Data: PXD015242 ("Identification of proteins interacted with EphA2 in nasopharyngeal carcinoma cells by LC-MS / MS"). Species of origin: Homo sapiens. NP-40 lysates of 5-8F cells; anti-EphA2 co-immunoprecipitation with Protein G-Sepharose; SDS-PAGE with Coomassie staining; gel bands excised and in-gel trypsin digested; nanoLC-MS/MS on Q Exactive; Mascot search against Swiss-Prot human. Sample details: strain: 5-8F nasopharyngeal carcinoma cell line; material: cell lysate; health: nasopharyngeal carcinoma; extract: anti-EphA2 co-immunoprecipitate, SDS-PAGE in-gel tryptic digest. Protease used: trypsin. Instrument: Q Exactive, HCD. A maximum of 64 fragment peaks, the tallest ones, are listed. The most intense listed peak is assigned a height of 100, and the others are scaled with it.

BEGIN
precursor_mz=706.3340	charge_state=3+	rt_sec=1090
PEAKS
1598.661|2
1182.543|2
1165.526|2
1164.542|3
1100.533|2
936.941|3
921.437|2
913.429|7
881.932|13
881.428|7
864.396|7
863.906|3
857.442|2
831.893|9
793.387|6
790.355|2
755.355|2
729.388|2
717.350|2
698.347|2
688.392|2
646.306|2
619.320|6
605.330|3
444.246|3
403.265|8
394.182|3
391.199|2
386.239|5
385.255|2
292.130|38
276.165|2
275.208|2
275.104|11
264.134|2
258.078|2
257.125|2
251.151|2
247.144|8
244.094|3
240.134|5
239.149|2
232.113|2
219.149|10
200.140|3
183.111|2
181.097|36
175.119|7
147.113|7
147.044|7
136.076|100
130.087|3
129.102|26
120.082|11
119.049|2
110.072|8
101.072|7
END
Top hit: YQVFM[+15.9949]LHSNM[+15.9949]QTSDQKK
How sure: 99%
PTMs: oxidation on M5 and oxidation on M10 | Monoisotopic mass: 2115.9718 Da | Error: +4.0 ppm | Bond coverage: 8 of 16 | Order taken from the database: Y1-Q2, M5-H7, S8-T12, S13-D14
Matched peaks:
101.072,Q immonium
110.072,H immonium
120.082,F immonium
129.102,y1-H2O
130.087,y1-NH3
136.076,Y immonium
147.113,y1
219.149,internal-VF-CO
244.094,internal-DQ
247.144,internal-VF
251.151,internal-LH
264.134,a2
275.104,b2-NH3
275.208,y2
292.130,b2
385.255,y3-H2O
386.239,y3-NH3
391.199,b3
394.182,internal-VFM[+15.9949]
403.265,y3
605.330,y5
790.355,y13²⁺
863.906,y14²⁺
881.428,y15-CH4SO²⁺
881.932,y15-CH4SO²⁺+i
913.429,y15²⁺
1164.542,y10-H2O
1165.526,y10-NH3
1182.543,y10